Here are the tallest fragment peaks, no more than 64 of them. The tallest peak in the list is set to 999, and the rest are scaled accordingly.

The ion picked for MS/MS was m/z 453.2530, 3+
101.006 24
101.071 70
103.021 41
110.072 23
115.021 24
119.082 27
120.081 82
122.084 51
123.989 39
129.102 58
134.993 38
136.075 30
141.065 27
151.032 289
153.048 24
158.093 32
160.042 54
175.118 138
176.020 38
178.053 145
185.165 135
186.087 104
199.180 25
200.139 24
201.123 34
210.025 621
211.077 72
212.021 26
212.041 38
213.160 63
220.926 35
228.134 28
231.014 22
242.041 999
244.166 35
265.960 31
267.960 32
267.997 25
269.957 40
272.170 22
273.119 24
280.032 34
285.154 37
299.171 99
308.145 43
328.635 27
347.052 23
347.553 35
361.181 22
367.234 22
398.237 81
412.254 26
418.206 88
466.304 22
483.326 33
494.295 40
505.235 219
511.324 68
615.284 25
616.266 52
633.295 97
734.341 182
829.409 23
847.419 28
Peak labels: 101.071 immonium Q | 158.093 y(1)-NH3 | 175.118 y(1) | 185.165 a(2) | 213.160 b(2) | 273.119 y(2)-NH3 | 285.154 internal VAN | 299.171 internal ANL | 308.145 y(6)-H2O++ | 361.181 y(3) | 398.237 b(4) | 412.254 internal ANLI | 418.206 y(4) | 483.326 a(5) | 494.295 b(5)-NH3 | 505.235 y(5) | 511.324 b(5) | 615.284 y(6)-H2O | 616.266 y(6)-NH3 | 633.295 y(6) | 734.341 y(7) | 829.409 y(8)-H2O | 847.419 y(8)
Possible peptides:
1) LVANLITQSGADR - 99%
Calculated mass: 1356.7361 Da; Mass error: +0.8 ppm; Measured neutral mass: 1356.737 Da

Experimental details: Sample source (organism): Arabidopsis thaliana. Immunoprecipitation and mass spectrometry of Pol IV complexes from Arabidopsis flowers. NRPD1-3xFLAG variants (wild type, CYC to AAA, YPMF to AAAA) were expressed in nrpd1-3 mutants to test association with CLSY proteins. Non-transgenic wild type controls were used for CLSY IPs. Experimental condition: material: flowers, immunoprecipitated. The proteins had been digested by trypsin. What were the spectra measured on? Q Exactive.